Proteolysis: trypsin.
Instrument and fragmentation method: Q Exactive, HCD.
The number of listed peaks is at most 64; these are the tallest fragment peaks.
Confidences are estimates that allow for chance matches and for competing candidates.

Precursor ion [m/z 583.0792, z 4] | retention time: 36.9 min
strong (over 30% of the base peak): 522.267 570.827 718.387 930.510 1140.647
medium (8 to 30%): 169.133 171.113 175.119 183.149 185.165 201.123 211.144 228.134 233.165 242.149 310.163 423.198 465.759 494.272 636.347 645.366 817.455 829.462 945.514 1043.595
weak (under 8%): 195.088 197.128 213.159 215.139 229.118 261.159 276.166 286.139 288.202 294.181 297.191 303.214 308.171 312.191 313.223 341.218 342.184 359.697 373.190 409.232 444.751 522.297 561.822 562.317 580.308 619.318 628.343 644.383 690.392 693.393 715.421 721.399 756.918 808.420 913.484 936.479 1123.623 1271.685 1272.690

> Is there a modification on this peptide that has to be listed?
No, nothing to report.

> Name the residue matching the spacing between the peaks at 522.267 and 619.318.
The gap comes to 97.051. The residue that fits is proline (P), residue mass 97.053.

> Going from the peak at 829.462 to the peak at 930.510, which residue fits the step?
The two peaks differ by 101.048; this matches threonine (T), residue mass 101.048.

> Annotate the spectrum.
m/z 175.119: y1
m/z 303.214: y2
m/z 644.383: y5
m/z 715.421: y6
m/z 829.462: y7
m/z 930.510: y8
m/z 465.759: y8(2+)
m/z 1043.595: y9
m/z 522.297: y9(2+)
m/z 1140.647: y10
m/z 570.827: y10(2+)
m/z 1271.685: y11
m/z 636.347: y11(2+)
m/z 721.399: y13(2+)
m/z 756.918: y14(2+)
m/z 195.088: b2
m/z 308.171: b3
m/z 423.198: b4
m/z 522.267: b5
m/z 619.318: b6
m/z 310.163: b6(2+)
m/z 718.387: b7
m/z 359.697: b7(2+)
m/z 817.455: b8
m/z 409.232: b8(2+)
m/z 444.751: b9(2+)
m/z 945.514: b10
m/z 913.484: y8-17
m/z 1123.623: y10-17
m/z 561.822: y10-18(2+)
m/z 562.317: y10-17(2+)
m/z 494.272: a5
m/z 690.392: a7
m/z 169.133: VP-28 internal
m/z 171.113: GI internal
m/z 183.149: PI-28 internal
m/z 197.128: VP internal
m/z 201.123: ID-28 internal
m/z 211.144: PI internal
m/z 215.139: IT internal
m/z 228.134: QV internal
m/z 229.118: ID internal
m/z 242.149: AGI internal
m/z 286.139: GID internal
m/z 294.181: PIT-18 internal
m/z 312.191: PIT internal
m/z 341.218: VAGI internal
m/z 342.184: IMP internal
m/z 373.190: AGIM internal
m/z 1272.690: y11+i

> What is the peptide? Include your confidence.
HGIDVPVVAGIMPITNANQVKR
Match probability: 99%

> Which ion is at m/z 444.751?
m/z 444.751 is assigned as b9(2+), that is, the first 9 residues (HGIDVPVVA), charge 2+.

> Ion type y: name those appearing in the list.
y1, y2, y5, y6, y7, y8, y9, y10, y11, y13 and y14.